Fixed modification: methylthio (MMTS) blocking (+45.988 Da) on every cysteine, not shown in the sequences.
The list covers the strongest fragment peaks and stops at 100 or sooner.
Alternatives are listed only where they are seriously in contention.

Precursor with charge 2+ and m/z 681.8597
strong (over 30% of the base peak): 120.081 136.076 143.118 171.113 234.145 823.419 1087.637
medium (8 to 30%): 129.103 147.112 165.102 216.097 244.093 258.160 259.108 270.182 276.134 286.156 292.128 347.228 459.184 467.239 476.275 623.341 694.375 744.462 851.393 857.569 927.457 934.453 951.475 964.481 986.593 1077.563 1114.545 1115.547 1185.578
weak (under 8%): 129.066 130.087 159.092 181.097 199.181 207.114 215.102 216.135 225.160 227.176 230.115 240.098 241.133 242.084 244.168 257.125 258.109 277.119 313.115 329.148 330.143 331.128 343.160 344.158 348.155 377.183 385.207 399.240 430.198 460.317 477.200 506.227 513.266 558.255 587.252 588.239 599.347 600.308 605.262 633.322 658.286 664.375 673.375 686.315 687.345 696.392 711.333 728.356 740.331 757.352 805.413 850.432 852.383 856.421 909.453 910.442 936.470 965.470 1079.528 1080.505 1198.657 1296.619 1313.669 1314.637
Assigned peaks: 129.10 [y1-H2O], 130.09 [y1-NH3], 147.11 [y1], 159.09 [Imm-W], 258.16 [a2], 286.16 [b2], 399.24 [b3], 633.32 [y6], 851.39 [y8], 964.48 [y9], 1077.56 [y10]
Possible peptides: {"WVLLSMSENVGK": "probable, 90%"}
Mods: none
Formula: C61H99N15O18S
Precursor error: +2.6 ppm
Explained intensity: 12%
Cleavages seen: 5 of 11
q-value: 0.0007
Precursor neutral mass: 1361.705 Da
Residues whose order the peaks leave open: W1-V2, S5-M6, S7-G11

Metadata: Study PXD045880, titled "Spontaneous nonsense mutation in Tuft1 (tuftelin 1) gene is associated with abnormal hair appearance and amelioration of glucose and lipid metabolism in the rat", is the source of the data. The biological source of the sample is Rattus norvegicus. Conditions of this sample: strain: BXH6 recombinant inbred; material: liver; genotype: Tuft1 nonsense mutant. Digestion of the proteins employed trypsin. Spectra were acquired by HCD fragmentation; the instrument was Orbitrap Exploris 480.